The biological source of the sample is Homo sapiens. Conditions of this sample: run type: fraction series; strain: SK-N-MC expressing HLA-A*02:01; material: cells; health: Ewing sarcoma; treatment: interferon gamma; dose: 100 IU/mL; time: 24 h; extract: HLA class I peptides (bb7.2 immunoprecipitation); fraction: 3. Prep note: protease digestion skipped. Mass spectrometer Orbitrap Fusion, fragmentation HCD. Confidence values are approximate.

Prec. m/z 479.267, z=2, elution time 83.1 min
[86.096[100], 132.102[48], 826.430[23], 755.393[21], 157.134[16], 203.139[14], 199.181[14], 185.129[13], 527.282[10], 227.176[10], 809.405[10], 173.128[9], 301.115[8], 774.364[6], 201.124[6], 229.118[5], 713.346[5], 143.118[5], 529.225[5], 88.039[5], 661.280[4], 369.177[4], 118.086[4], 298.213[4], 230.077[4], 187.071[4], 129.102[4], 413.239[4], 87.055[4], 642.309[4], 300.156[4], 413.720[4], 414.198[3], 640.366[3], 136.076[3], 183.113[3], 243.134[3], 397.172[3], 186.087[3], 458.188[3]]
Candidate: ILANDLDAL
Confidence: 99%
Runners-up: none in contention
Elemental formula: C42H72N10O15
Theoretical neutral mass: 956.5179 Da
Backbone bonds with an ion: 6 of 8
Source protein: Protein O-mannose kinase (POMK, Q9H5K3)
Location: 223-231
Protein's organism: Homo sapiens
Precursor neutral mass: 956.519 Da
Order not fixed by the main ion series: N4-D5
Fragment matches:
86.096	imm L/I
132.102	y1
826.430	b8
755.393	b7
203.139	y2
199.181	a2
185.129	y2-H2O
527.282	b5
227.176	b2
809.405	b8-NH3
301.115	AND internal
201.124	DL-CO internal
229.118	DL internal
713.346	y7-H2O
88.039	imm D
298.213	b3
230.077	ND internal
187.071	DA internal
413.239	y4-H2O
87.055	imm N
642.309	y6-H2O
300.156	y3-H2O
414.198	LAND internal
640.366	b6
186.087	AN internal
458.188	NDLD internal